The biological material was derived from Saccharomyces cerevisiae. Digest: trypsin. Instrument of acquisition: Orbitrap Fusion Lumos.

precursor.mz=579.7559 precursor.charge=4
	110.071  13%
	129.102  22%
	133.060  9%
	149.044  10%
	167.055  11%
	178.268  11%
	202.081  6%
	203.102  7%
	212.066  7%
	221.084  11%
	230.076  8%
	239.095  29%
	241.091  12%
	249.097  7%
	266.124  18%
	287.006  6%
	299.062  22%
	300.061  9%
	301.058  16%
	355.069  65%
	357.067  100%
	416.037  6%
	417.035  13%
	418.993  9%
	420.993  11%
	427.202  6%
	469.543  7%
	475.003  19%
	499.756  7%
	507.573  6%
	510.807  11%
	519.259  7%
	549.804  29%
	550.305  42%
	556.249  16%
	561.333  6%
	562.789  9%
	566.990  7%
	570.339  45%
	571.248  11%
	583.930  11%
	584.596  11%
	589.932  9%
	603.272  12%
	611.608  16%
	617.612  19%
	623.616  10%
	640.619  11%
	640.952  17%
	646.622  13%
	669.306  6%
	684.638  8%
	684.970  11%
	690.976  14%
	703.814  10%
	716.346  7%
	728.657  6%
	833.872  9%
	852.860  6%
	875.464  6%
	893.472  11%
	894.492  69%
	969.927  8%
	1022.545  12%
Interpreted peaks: 133.060 is y(1) +N, 716.346 is b(6), 427.202 is b(7) 2+ +H, 703.814 is b(12) 2+, 469.543 is b(12) 3+, 833.872 is b(14) 2+ +LM[Oxidation], 556.249 is b(14) 3+, 589.932 is b(15) 3+ +T, 623.616 is b(16) 3+ +T, 728.657 is b(19) 3+ +SNN, 230.076 is y(2)-NH3, 969.927 is b(17)-NH3 2+, 110.071 is Imm-H
Match: KTEDEIHEDTAHLM[Oxidation]TTSNNN - moderate